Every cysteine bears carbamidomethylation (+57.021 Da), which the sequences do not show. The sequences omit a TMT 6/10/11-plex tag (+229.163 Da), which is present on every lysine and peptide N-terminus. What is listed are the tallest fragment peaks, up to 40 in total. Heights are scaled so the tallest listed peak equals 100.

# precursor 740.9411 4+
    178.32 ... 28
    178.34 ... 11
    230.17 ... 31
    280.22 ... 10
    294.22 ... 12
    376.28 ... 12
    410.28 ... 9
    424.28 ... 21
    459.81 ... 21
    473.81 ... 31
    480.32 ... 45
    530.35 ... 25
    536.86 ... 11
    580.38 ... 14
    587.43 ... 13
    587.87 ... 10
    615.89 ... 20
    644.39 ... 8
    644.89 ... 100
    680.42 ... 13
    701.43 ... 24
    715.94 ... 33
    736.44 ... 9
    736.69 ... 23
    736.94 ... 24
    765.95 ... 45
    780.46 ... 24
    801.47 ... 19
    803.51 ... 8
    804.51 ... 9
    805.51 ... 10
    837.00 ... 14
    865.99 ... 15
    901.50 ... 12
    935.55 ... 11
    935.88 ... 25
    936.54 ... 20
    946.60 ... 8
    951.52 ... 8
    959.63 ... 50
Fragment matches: 644.89: b7 2+ | 959.63: y4 | 480.32: y4 2+ | 765.95: b9 2+ | 715.94: y9 2+ | 473.81: b4 2+ | 230.17: tag ion | 530.35: b5 2+ | 780.46: y10 2+ | 701.43: b8 2+ | 736.94: precursor-NH3 4+ M+1 | 736.69: precursor-NH3 4+ | 424.28: b3 2+ | 615.89: y7 2+ | 801.47: b10 2+ | 865.99: b11 2+ | 837.00: y11 2+ | 580.38: y6 2+ | 587.43: b1 | 680.42: y8 2+ | 376.28: y1 | 901.50: b12 2+ | 294.22: b1 2+ | 536.86: y5 2+ | 736.44: precursor-H2O 4+
Proposed peptide: KPYVLNDLEAEASLPEKK - 99%
Modified residues: only the fixed ones
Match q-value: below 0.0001
Measured neutral mass: 2959.735 Da
Residues the ladder does not order: P2-Y3, N6-D7, P15-K17

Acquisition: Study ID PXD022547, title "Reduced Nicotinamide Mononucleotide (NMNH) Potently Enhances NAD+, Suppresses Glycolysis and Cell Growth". The specimen is from Homo sapiens. Sample details: material: cultured cells. Digestion protease: trypsin. Instrument = Orbitrap Fusion Lumos; fragmentation = HCD.